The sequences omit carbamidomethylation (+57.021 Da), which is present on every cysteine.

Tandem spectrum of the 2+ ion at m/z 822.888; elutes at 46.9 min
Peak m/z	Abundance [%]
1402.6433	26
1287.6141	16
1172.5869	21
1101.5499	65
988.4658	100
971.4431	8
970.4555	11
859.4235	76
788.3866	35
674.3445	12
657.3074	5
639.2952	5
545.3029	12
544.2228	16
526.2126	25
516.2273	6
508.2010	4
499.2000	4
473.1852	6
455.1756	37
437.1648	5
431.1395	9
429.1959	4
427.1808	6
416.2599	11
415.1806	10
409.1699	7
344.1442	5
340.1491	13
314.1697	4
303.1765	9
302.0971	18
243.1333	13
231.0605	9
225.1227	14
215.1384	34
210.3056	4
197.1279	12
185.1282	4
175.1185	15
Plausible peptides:
- ELDDALEANEELQR (near certain)
PTMs: none; Formula: C67H109N19O29; Calculated monoisotopic mass: 1643.7639 Da; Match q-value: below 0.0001; Precursor neutral mass: 1643.761 Da
Assigned peaks: {"175.1185": "y1", "303.1765": "y2", "416.2599": "y3", "545.3029": "y4", "674.3445": "y5", "788.3866": "y6", "859.4235": "y7", "988.4658": "y8", "1101.5499": "y9", "1172.5869": "y10", "1287.6141": "y11", "1402.6433": "y12", "243.1333": "b2", "473.1852": "b4", "544.2228": "b5", "657.3074": "b6", "970.4555": "y8-H2O", "225.1227": "b2-H2O", "340.1491": "b3-H2O", "455.1756": "b4-H2O", "526.2126": "b5-H2O", "639.2952": "b6-H2O", "215.1384": "a2", "516.2273": "a5", "185.1282": "internal AL", "231.0605": "internal DD", "302.0971": "internal DDA", "314.1697": "internal ALE", "344.1442": "internal LDD", "415.1806": "internal LDDA", "429.1959": "internal DALE"}

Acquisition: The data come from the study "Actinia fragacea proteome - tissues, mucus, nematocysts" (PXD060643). Derived from Actinia fragacea. Peptides were generated by digestion with trypsin. The data come from Q Exactive HF.